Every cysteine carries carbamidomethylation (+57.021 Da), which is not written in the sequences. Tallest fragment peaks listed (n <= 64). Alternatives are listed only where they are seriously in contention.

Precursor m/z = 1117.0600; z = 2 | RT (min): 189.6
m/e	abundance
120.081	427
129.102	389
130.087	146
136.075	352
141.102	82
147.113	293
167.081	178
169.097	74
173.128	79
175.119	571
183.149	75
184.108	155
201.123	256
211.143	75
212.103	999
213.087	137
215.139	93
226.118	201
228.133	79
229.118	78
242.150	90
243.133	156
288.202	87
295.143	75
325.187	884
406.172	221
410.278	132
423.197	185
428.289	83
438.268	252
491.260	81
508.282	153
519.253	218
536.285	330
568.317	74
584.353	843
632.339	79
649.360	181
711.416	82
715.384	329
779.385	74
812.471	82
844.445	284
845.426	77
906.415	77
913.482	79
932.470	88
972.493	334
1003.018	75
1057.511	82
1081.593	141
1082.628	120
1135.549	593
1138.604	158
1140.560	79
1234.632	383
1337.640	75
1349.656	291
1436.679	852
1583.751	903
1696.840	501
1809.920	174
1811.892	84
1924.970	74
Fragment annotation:
| m/z | ion |
|---|---|
| 120.081 | imm. F |
| 136.075 | imm. Y |
| 141.102 | internal PA-CO |
| 169.097 | internal PA |
| 175.119 | y1 |
| 184.108 | a2 |
| 212.103 | b2 |
| 228.133 | internal NL |
| 242.150 | internal QL |
| 288.202 | y2 |
| 325.187 | internal PNL |
| 406.172 | b4-NH3 |
| 423.197 | b4 |
| 438.268 | internal PNLL |
| 519.253 | b5-NH3 |
| 536.285 | b5 |
| 584.353 | y5 |
| 632.339 | b6-NH3 |
| 649.360 | b6 |
| 715.384 | y6 |
| 844.445 | y7 |
| 972.493 | y8 |
| 1135.549 | y9 |
| 1234.632 | y10 |
| 1349.656 | y11 |
| 1436.679 | y12 |
| 1583.751 | y13 |
| 1696.840 | y14 |
| 1809.920 | y15 |
Top candidate: PNPNLLFSDVYQEMPAQLR via the M+1 peak (fairly confident, 90%)
Modified residues: none
Formula: C100H154N26O30S
Share of listed intensity explained: 72%
From protein: 2-oxoisovalerate dehydrogenase subunit alpha, mitochondrial (BCKDHA, P12694)
Position in protein: 403-421

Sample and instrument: Taxon: Homo sapiens. Experimental condition: run type: fraction series; strain: HEK293; material: cells; dose: 250 µg peptide; fraction: 02. Peptides were generated by digestion with trypsin. Fragmented by HCD.